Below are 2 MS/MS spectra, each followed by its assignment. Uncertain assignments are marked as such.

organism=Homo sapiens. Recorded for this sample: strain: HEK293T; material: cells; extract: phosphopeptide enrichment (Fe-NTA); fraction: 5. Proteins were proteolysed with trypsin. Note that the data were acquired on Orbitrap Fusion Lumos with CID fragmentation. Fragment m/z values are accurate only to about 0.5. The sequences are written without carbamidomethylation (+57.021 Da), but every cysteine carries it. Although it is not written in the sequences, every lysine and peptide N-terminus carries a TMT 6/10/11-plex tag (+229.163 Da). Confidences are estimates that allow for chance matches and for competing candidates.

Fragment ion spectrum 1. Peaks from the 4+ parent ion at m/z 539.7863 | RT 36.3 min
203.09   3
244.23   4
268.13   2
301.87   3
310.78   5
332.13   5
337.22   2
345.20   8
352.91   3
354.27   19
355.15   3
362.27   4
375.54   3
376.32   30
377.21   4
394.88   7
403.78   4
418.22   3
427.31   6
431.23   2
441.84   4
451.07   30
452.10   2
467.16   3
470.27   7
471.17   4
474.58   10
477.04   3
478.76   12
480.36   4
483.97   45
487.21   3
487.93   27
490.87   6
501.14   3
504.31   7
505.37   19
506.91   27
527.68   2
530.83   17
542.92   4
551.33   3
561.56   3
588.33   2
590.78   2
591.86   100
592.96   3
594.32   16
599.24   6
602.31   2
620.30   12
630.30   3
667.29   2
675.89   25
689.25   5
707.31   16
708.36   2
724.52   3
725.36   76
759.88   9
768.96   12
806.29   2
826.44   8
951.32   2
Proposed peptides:
1) AMDT(ph)PKPAVSDEK [0.99]
Calculated mass: 2155.1205 Da
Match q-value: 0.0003
From protein: Proliferation marker protein Ki-67 (MKI67, P46013)
Location: 2386-2398
Taxon: Homo sapiens
Measured neutral mass: 2155.116 Da
Ions assigned:
591.86 → b6 2+
725.36 → b9 2+
376.32 → y1
487.93 → y7 2+
675.89 → b8 2+
505.37 → y2
354.27 → y4 2+
707.31 → y4
620.30 → y3
768.96 → b10 2+
478.76 → y7-H2O 2+
759.88 → b10-H2O 2+
826.44 → b11 2+
377.21 → y1 13C
542.92 → b6-H3PO4 2+
630.30 → b4-H3PO4
602.31 → y3-H2O
708.36 → y4 13C

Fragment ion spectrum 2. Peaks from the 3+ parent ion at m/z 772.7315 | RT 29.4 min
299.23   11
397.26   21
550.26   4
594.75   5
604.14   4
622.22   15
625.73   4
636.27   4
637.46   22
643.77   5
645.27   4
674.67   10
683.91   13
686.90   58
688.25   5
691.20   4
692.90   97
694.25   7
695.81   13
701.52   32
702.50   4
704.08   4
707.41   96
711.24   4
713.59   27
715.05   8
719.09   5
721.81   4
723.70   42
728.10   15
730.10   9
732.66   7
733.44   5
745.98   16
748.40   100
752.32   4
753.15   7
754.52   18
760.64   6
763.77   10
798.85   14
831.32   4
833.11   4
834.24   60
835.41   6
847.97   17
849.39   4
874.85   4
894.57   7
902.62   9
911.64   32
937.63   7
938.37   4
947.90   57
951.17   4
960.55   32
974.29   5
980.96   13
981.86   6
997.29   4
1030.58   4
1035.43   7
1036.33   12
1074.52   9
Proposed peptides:
1) S(ph)PQPDPVKT(ph)PTSSK [0.70]
2) S(ph)PQPDPVKTPT(ph)SSK [0.10]
3) S(ph)PQPDPVKTPTSS(ph)K [0.10]
4) S(ph)PQPDPVKTPTS(ph)SK [0.05]
From protein: Proliferation marker protein Ki-67 (MKI67, P46013)
Location: 1983-1996
Taxon: Homo sapiens
Measured neutral mass: 2315.173 Da
Ions assigned for the first candidate:
748.40 → y5
692.90 → y9-H3PO4 2+ or y8 2+
834.24 → b5
960.55 → y13 2+
911.64 → y13-H3PO4 2+ or y12 2+
397.26 → b1
847.97 → y11 2+
622.22 → b3
835.41 → b5 13C
643.77 → y7 2+
831.32 → y6-H3PO4
645.27 → b8-H3PO4 2+
604.14 → b3-H2O
1030.58 → b7
550.26 → y3